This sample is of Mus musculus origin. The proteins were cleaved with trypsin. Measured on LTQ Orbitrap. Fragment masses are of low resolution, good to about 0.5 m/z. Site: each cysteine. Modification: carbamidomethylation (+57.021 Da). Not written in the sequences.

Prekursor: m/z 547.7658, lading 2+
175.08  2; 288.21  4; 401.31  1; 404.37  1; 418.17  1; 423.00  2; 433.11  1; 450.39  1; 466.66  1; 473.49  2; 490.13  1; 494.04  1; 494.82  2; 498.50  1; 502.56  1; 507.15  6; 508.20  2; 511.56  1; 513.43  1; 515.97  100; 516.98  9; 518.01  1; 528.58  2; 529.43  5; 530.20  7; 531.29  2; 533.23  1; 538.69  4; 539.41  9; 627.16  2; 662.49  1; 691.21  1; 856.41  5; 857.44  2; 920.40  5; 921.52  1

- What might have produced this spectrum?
  RM(ox)EEETKR
Probability correct: 95%

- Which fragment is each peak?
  [(175.08, "y1"), (538.69, "parent-H2O²⁺")]

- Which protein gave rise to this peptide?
  Phosphatidylinositol transfer protein alpha isoform (Pitpna, P53810), residues 246 to 253.